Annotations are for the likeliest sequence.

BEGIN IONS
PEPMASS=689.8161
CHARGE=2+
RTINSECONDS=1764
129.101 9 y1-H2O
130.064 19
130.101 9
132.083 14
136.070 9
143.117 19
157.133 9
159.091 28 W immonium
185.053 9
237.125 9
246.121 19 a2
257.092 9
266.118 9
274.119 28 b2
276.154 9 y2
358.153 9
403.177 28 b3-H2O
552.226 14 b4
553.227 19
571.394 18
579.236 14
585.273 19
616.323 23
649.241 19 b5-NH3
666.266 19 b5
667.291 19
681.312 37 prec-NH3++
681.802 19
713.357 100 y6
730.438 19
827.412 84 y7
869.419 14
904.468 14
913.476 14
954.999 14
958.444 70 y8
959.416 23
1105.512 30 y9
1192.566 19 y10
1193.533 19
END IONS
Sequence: WSFMNPPGWEK
Certainty: near certain
Not ruled out: none close
Modifications: none
Formula: C66H87N15O16S
Calculated monoisotopic mass: 1377.6176 Da
Error: +0.0 ppm
Share of listed intensity explained: 58%
Bonds covered: 6 of 10

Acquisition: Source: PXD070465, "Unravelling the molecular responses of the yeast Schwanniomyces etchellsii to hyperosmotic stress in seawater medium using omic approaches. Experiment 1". Cells lysed, protein cleaned on 1D SDS-PAGE gel, trypsin digestion; nanoLC C18, 45 min gradient, TripleTOF 6600plus in SWATH mode, spectral library from gel slices. Experimental condition: organism: Schwanniomyces etchellsii; strain: CECT 11406; material: yeast cells. The proteins underwent trypsin digestion. Data were collected on TripleTOF 6600+.